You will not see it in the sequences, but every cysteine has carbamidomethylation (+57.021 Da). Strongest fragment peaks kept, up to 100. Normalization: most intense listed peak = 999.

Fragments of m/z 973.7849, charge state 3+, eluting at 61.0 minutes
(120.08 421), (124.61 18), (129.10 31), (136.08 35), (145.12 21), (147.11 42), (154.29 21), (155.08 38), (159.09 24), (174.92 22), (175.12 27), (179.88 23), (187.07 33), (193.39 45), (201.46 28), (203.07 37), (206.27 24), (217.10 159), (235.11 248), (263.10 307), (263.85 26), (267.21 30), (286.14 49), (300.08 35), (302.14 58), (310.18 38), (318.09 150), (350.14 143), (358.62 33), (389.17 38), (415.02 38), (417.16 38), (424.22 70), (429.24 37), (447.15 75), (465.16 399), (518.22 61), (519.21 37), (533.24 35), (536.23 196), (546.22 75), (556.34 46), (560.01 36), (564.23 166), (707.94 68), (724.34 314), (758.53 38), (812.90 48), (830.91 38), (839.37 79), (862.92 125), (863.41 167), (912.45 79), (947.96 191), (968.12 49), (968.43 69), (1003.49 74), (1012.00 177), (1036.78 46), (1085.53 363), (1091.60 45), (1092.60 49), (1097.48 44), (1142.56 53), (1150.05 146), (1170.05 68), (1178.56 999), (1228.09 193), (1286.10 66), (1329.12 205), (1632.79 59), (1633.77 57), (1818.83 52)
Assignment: FDSDVGEFQAVTELGRSIEDWNNYK (prob. 99%)
Monoisotopic mass: 2918.3359 Da; Organism: Homo sapiens; Observed mass: 2918.333 Da; Order taken from the database: F1-D2, T12-E19, W21-N22
Annotated peaks:
120.08,Imm-F
129.10,y1-H2O
136.08,Imm-Y
147.11,y1
159.09,Imm-W
187.07,int GE
203.07,int DS
235.11,a2
263.10,b2
286.14,int VGE
300.08,int DSD-H2O
302.14,int SDV
310.18,y2
318.09,int DSD
350.14,b3
417.16,int DSDV
424.22,y3
447.15,b4-H2O
465.16,b4
536.23,a5
546.22,b5-H2O
564.23,b5
724.34,y5
839.37,y6
862.92,y14++
863.41,y14++ isotope
912.45,y15++
947.96,y16++
968.12,precursor-NH3+++
1003.49,y17-NH3++
1012.00,y17++
1085.53,y18++
1150.05,y19++
1170.05,y20-NH3++
1178.56,y20++
1228.09,y21++
1329.12,y23++

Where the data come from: Sample: Homo sapiens. Peptides were produced with trypsin as the protease. The experiment used HCD for fragmentation.